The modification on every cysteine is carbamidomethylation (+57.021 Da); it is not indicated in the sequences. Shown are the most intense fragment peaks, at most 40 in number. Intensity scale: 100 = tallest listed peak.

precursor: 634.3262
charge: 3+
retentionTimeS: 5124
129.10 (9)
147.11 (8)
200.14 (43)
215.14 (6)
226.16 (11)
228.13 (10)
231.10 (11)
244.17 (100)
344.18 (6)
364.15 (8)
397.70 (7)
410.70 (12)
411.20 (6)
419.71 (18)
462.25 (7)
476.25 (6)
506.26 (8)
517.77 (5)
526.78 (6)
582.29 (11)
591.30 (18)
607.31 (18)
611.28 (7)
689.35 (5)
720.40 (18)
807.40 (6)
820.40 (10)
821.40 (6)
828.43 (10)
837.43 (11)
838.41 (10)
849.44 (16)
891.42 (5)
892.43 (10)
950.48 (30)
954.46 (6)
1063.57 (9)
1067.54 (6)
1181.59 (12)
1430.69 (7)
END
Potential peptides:
* NIKDHTEITEITFDPK [99%]
Modifications: none
Elemental formula: C84H133N21O29
Error: -0.5 ppm
Explained intensity: 87%
Bond coverage: 9 of 15
Taxon: Caenorhabditis elegans
Precursor neutral mass: 1899.957 Da
Peak annotations:
244.17: y2+
200.14: a2+
950.48: y8+
720.40: y6+
607.31: y5+
591.30: b10++
419.71: b7++
849.44: y7+
1181.59: b10+
410.70: b7-H2O++
226.16: y2-H2O+
582.29: b10-H2O++
231.10: internal TE
837.43: y14++
828.43: y14-H2O++
228.13: b2+
820.40: b7-H2O+
838.41: b7+
129.10: y1-H2O+
1063.57: y9+
364.15: internal TFD
506.26: y4+
147.11: y1+
344.18: internal TEI
526.78: b9++
215.14: internal IT
411.20: b7-NH3++
476.25: b8++
517.77: b9-H2O++
689.35: b12-H2O++

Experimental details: Source species: Caenorhabditis elegans. Sample details: material: whole body; genotype: wild type; treatment: Escherichia coli OP50 (control); time: 12 h post L4 (young adult); medium: peptone-free medium plates. Enzyme: trypsin. The instrument was Orbitrap Fusion Lumos, and the fragmentation method was HCD.